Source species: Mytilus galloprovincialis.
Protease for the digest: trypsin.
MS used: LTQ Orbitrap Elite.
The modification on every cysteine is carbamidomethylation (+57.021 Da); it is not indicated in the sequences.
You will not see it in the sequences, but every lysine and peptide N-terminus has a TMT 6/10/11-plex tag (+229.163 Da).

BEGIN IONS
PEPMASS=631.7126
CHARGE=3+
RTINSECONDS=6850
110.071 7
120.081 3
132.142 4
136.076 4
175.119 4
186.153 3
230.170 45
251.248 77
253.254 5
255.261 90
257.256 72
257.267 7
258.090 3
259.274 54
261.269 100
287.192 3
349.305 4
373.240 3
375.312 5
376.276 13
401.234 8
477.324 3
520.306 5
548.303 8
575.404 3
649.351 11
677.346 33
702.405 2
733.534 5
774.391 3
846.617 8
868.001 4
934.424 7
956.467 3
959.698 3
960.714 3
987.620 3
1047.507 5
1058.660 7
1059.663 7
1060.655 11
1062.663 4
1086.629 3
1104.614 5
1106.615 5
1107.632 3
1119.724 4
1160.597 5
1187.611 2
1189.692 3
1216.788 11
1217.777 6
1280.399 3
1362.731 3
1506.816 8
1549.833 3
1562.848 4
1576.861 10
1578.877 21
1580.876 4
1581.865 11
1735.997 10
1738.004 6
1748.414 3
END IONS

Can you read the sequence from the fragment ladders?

The precursor ion at m/z 631.7126 carries charge 3+, so its neutral mass is 1892.116 Da.

Start at 19.018 (water plus a proton) and follow the y series from the C-terminus:
y1 376.276: +357.258 = K(+229.16)
y2 733.534: +357.258 = K(+229.16)
y3 846.617: +113.083 = L/I
y4 959.698: +113.081 = L/I
y5 1119.724: +160.026 = C(+57.02)
y6 1216.788: +97.064 = P
Gap from the last y ion to MH+: 676.34 = unidentified residues

b series, N-terminal residue first, counted from a proton (1.007):
b1 287.192: +286.185 = G with the terminal +229.16
b2 401.234: +114.042 = N
b3 548.303: +147.069 = F
b4 677.346: +129.043 = E
b5 774.391: +97.045 = P
b6 934.424: +160.033 = C(+57.02)
b7 1047.507: +113.083 = L/I
b8 1160.597: +113.090 = L/I
What remains between the final b ion and the whole peptide (MH+, less water)? 714.52 = perhaps K(+229.16) + K(+229.16)

Peptide: GNFEPCILKK | calculated mass: 1892.116 Da. Telling L from I takes more than these masses.

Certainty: 0.99
Assigned peaks:
ion	m/z
y1	376.276
y2	733.534
y3	846.617
y4	959.698
y5	1119.724
y6	1216.788
b1	287.192
b2	401.234
b3	548.303
b4	677.346
b5	774.391
b6	934.424
b7	1047.507
b8	1160.597
a2	373.240
a3	520.306
a4	649.351
imm(F)	120.081
intact tag	230.170